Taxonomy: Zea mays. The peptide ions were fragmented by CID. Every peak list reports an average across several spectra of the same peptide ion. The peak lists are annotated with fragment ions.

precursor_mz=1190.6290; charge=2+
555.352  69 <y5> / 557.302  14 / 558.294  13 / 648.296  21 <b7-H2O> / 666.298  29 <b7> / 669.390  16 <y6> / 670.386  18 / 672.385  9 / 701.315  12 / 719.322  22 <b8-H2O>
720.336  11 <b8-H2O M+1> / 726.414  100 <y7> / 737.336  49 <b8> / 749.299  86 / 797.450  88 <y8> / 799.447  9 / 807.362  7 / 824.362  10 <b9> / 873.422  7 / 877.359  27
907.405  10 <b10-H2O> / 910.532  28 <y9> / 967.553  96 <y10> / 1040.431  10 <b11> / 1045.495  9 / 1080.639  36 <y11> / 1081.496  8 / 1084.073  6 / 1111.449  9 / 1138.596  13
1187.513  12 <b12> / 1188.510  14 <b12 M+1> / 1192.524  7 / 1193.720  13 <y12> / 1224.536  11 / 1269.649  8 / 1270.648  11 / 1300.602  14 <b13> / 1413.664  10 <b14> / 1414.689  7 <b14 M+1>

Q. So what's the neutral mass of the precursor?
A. From (m/z − 1.00728) × 2 we get 2379.243 Da.

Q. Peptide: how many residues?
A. It has 24 residues.

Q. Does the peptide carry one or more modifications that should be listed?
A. No, none.

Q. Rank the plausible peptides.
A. AAATSTYASTDFLLGLAGNPALVR
How sure: high, 99%

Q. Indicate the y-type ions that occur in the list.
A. y5, y6, y7, y8, y9, y10, y11 and y12.